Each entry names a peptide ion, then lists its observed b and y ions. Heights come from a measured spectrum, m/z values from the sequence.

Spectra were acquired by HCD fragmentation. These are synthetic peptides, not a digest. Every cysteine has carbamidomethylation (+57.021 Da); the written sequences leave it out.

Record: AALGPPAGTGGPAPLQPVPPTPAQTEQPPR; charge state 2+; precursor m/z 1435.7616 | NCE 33
175.119	83	y(1)
369.224	124	y(3)
410.240	44	b(5)
497.283	93	y(4)
507.293	52	b(6)
578.330	79	b(7)
850.442	56	b(11)
1018.532	81	b(13)
1023.522	181	y(9)
1221.622	48	y(11)
1318.675	999	y(12)
1514.796	235	y(14)

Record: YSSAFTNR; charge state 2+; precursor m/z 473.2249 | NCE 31
175.119	320	y(1)
251.103	281	b(2)
269.143	94	y(4)++
289.162	58	y(2)
304.661	8	y(5)++
348.177	2	y(6)++
390.210	285	y(3)
409.172	3	b(4)
537.278	450	y(4)
556.240	1	b(5)
608.315	294	y(5)
657.288	1	b(6)
695.347	999	y(6)
782.379	573	y(7)

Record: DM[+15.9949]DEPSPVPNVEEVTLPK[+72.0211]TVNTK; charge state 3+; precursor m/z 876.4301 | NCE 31
147.113	170	y(1)
248.160	28	y(2)
263.070	159	b(2)
362.203	90	y(3)
378.097	191	b(3)
430.248	185	y(7)++
486.790	25	y(8)++
507.139	217	b(4)
562.320	123	y(5)
586.848	14	y(10)++
651.369	9	y(11)++
691.224	24	b(6)
762.436	74	y(6)
765.425	83	y(13)++
822.446	8	y(14)++
859.488	999	y(7)
870.973	62	y(15)++
887.345	302	b(8)
972.572	183	y(8)
1033.485	3	b(18)++
1061.076	13	y(19)++
1073.620	154	y(9)
1098.441	26	b(10)
1125.597	16	y(20)++
1133.543	45	b(20)++
1172.688	67	y(10)
1190.565	17	b(21)++
1197.509	47	b(11)
1301.731	27	y(11)
1326.552	18	b(12)
1430.774	4	y(12)
1740.938	4	y(15)

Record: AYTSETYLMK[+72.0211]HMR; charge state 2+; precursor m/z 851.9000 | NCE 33
175.119	999	y(1)
235.108	668	b(2)
443.218	196	y(3)
643.334	298	y(4)
774.375	618	y(5)
887.459	673	y(6)
1050.522	704	y(7)
1151.570	706	y(8)
1280.613	264	y(9)
1367.645	688	y(10)
1468.692	450	y(11)

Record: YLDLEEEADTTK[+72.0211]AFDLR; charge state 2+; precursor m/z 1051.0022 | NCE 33
175.119	469	y(1)
288.203	999	y(2)
392.182	270	b(3)
821.452	82	y(6)
1023.547	143	y(8)
1209.611	182	y(10)
1338.654	97	y(11)
1467.696	184	y(12)